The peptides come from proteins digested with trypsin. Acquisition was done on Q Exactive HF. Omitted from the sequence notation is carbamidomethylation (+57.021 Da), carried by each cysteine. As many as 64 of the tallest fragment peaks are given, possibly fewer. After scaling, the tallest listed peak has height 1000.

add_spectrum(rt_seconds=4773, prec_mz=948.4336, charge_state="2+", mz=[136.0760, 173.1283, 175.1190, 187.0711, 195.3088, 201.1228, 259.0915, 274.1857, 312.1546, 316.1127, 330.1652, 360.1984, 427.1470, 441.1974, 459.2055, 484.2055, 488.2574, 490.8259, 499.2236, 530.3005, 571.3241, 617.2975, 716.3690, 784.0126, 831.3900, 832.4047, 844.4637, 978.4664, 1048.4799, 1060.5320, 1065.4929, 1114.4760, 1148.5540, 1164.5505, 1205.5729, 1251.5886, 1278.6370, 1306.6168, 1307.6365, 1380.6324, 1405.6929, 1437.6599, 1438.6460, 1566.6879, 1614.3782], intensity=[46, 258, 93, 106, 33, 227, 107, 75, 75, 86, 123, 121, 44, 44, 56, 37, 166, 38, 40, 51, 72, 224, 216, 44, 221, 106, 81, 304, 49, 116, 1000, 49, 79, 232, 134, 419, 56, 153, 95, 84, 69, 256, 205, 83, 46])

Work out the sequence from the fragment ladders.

The precursor has m/z 948.4336 and charge 2+, which gives a neutral mass of 1894.853 Da.

The y series is read from the C-terminus and starts from water plus a proton (19.018):
y1 175.1190: +156.1012 = R
y3 360.1984: +185.0794 = a gap, perhaps A + N, or G + Q
y4 488.2574: +128.0590 = Q
y5 617.2975: +129.0401 = E
y6 716.3690: +99.0715 = V
y7 831.3900: +115.0210 = D
y8 978.4664: +147.0764 = F
y(n) 1164.5505: +186.0841 = a gap, perhaps W, or S + V
y(n) 1251.5886: +87.0381 = S
y(n) 1380.6324: +129.0438 = E
y(n) 1437.6599: +57.0275 = G
y(n) 1566.6879: +129.0280 = E
Mass difference, last y ion to MH+: 329.17 = a gap, left open

The b ions, taken from the N-terminus, build up from a proton (1.007):
b2 201.1228: +200.1155 = a gap, perhaps L/I + S, or T + V
b3 330.1652: +129.0424 = E
b4 459.2055: +129.0403 = E

Combined: {200.1155}EEGES{186.0841}FDVEQ{185.0794}R. These steps give only the mass of each gap.

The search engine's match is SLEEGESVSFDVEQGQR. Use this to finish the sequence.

The gap of 200.1155 is SL, calculated 200.116.
The gap of 186.0841 is VS, calculated 186.100.
The gap of 185.0794 is GQ, calculated 185.080.
Total: 1894.854 Da calculated, 1894.853 Da from the precursor.

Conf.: 99%
Peak annotations: {"173.1283": "a2", "175.1190": "y1", "187.0711": "internal-EG", "201.1228": "b2", "259.0915": "internal-EE", "312.1546": "b3-H2O", "316.1127": "internal-EEG", "330.1652": "b3", "360.1984": "y3", "441.1974": "b4-H2O", "459.2055": "b4", "488.2574": "y4", "617.2975": "y5", "716.3690": "y6", "831.3900": "y7", "978.4664": "y8", "1048.4799": "y9-NH3", "1164.5505": "y10", "1251.5886": "y11", "1380.6324": "y12", "1437.6599": "y13", "1566.6879": "y14"}
Probable co-eluting peptide: GVYTAVTGPSYETPAEVR (2+, m/z 948.97): y2 274.1857, y10 1148.5540, y11 1205.5729, y12 1306.6168, y13 1405.6929